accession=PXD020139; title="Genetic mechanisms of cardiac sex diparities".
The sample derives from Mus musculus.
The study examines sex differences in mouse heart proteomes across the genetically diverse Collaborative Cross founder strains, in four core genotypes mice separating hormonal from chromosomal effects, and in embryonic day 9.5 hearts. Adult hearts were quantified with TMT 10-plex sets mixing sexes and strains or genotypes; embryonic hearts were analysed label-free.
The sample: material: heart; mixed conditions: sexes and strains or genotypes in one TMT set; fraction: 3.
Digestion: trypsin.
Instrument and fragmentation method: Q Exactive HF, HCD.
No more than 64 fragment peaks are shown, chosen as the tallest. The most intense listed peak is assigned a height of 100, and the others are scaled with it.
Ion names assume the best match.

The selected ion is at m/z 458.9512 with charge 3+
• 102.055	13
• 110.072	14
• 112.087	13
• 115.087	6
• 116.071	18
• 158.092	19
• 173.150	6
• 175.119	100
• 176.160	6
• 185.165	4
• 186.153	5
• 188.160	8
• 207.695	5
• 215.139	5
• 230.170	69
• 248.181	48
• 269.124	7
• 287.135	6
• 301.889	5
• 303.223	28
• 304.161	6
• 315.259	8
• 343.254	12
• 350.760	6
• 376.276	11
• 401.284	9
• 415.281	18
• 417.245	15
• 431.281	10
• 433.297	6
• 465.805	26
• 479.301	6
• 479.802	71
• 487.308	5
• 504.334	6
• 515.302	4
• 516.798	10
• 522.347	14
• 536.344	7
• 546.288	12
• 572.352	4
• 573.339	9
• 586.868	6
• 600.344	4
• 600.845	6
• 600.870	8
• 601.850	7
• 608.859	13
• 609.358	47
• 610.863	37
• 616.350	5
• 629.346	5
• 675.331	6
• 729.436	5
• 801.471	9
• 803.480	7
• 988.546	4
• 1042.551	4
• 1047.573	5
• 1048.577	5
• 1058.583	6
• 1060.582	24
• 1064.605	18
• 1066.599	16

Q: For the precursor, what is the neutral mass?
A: In daltons, 1373.832, from (m/z − 1.00728) × 3.

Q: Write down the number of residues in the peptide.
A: A total of 7 residues.

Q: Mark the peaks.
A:
* 175.119 = y1 +R
* 304.161 = y2 +E
* 417.245 = y3 +I
* 546.288 = y4 +E
* 675.331 = y5 +E
* 516.798 = y6++ +K[+229.1629]
* 343.254 = b1 +[+229.1629]-L
* 350.760 = b2++ +K[+229.1629]
* 415.281 = b3++ +E
* 479.802 = b4++ +E
* 536.344 = b5++ +I
* 600.870 = b6++ +E
* 158.092 = y1-NH3
* 287.135 = y2-NH3
* 315.259 = a1
* 616.350 = internal K[+229.1629]EE
* 729.436 = internal K[+229.1629]EEI
* 102.055 = imm(E)
* 112.087 = imm(R-NH3)
* 230.170 = whole tag

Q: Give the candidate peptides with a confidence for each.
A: {"[+229.1629]-LK[+229.1629]EEIER": "probable"}

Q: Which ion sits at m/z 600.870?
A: Peak m/z 600.870 -> b6++: the first 6 residues (LKEEIE), charge 2+.

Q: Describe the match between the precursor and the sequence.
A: m/z calculated: 458.9501. Resulting error: +2.4 ppm.

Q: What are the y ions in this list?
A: y1, y2, y3, y4, y5 and y6.

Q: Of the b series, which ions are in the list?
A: b1, b2, b3, b4, b5 and b6.